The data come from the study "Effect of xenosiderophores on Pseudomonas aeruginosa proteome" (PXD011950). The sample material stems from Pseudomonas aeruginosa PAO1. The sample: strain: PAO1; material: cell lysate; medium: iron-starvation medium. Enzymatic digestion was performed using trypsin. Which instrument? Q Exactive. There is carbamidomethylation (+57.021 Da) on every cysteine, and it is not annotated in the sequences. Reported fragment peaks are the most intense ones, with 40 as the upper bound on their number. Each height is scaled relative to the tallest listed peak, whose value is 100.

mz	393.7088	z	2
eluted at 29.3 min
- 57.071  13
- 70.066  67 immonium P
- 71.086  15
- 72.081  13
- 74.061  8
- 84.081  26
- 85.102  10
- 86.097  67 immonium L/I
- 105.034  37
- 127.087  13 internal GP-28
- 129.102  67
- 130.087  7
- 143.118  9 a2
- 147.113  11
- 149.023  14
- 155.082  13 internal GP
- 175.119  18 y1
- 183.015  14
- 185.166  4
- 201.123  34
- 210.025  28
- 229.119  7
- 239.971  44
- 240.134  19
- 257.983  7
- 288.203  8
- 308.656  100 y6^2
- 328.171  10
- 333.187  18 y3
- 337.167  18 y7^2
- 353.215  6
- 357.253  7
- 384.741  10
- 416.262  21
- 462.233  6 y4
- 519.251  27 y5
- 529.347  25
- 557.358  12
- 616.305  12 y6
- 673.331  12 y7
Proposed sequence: LGPGEASR
Confidence: 99%
Matched intensity: 44%; Bond coverage: 6 of 7; Source protein: Probable zinc protease (PA0372, Q9I6C2); Protein positions: 96-103; Organism: Pseudomonas aeruginosa